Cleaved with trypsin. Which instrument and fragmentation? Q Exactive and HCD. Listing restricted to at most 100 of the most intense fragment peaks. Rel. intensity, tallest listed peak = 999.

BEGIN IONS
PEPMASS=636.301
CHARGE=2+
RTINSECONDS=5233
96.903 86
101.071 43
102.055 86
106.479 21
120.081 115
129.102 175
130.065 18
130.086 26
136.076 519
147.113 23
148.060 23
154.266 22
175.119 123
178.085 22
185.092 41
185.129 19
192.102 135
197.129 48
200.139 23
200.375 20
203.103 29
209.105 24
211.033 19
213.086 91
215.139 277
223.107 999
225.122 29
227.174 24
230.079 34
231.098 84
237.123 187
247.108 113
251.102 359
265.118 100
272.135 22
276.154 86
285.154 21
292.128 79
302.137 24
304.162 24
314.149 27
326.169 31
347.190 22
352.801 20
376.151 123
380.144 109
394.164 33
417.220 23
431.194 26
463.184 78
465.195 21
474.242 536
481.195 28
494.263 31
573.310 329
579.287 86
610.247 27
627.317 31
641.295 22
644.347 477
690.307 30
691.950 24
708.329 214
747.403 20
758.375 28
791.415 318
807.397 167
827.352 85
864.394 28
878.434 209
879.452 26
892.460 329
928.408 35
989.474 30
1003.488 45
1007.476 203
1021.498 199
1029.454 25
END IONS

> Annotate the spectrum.
175.119 [y1], 417.220 [y3], 474.242 [y4], 573.310 [y5], 644.347 [y6], 791.415 [y7], 892.460 [y8], 1021.498 [y9], 251.102 [b2], 380.144 [b3], 481.195 [b4], 272.135 [y2-NH3], 627.317 [y6-NH3], 1003.488 [y9-H2O], 463.184 [b4-H2O], 610.247 [b5-H2O], 223.107 [a2], 203.103 [internal-ET-CO], 213.086 [internal-ET-H2O], 231.098 [internal-ET], 285.154 [internal-VGQ], 376.151 [internal-YET-H2O], 394.164 [internal-YET], 101.071 [imm. Q], 102.055 [imm. E], 120.081 [imm. F], 136.076 [imm. Y]

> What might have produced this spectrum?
{"SYETFAVGQNR": 0.90}

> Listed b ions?
b2, b3 and b4.

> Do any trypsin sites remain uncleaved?
Missed sites: 0.